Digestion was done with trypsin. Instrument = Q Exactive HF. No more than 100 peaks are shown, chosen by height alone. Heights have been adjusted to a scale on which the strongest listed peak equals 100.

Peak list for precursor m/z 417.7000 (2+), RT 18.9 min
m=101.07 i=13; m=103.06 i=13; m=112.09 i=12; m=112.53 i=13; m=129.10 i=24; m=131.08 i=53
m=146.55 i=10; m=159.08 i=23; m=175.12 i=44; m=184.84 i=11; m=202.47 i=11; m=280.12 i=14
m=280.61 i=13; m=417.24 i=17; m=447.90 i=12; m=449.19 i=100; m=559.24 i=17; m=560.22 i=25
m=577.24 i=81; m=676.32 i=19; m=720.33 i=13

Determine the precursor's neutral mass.
Take the m/z, subtract 1.00728, multiply what remains by 2, and you get 833.385 Da.

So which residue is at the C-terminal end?
R = arginine.

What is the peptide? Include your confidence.
SAVQGGC[+57.0215]R
Estimated probability: 98%

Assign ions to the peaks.
175.12 y1 | 449.19 y4 | 577.24 y5 | 676.32 y6 | 159.08 b2 | 560.22 y5-NH3 | 280.61 y5-NH3++ | 131.08 a2 | 101.07 Imm-Q | 112.09 Imm-R-NH3

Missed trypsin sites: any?
Count: 0.

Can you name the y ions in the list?
y1, y4, y5 and y6.

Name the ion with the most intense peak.
Peak at m/z 449.19, assigned y4: the last 4 residues (GGCR), charge 1+.

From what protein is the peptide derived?
Uncharacterized protein MISP3 (MISP3, Q96FF7), residues 133 to 140.